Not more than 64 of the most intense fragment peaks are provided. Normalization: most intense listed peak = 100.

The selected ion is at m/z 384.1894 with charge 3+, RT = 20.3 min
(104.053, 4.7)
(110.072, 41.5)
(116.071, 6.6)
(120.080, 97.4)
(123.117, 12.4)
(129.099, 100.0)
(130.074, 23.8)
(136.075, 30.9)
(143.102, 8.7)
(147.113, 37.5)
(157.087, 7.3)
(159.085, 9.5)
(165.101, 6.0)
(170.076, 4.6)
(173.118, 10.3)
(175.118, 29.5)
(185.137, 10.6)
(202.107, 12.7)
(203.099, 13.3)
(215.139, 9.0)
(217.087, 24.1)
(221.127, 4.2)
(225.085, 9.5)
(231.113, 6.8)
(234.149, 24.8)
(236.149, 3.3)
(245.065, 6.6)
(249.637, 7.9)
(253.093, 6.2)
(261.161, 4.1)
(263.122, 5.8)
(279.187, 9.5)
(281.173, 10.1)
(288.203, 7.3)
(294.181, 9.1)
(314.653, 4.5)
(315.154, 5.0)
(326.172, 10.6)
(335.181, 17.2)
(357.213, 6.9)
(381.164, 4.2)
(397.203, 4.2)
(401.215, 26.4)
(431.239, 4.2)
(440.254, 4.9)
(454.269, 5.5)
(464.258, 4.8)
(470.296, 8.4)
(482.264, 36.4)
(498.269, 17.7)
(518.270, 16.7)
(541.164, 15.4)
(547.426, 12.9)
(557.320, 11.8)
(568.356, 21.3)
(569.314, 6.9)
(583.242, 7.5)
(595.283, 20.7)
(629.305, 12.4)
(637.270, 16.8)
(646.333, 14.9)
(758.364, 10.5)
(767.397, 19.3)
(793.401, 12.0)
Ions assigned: {"y1 +K": 147.113, "y2 +F": 294.181, "y3 +H": 431.239, "y4 +S": 518.270, "y5 +Q": 646.333, "y6 +F": 793.401, "y6^2": 397.203, "y5-NH3": 629.305, "y5-NH3^2": 315.154, "immonium H": 110.072, "immonium F": 120.080}
Candidate peptides:
1) DELFQSHFK - high
Modifications: none
Calculated mass: 1149.5455 Da
Mass error: +0.8 ppm
Explained intensity: 26%
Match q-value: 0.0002

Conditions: The digesting enzyme was trypsin.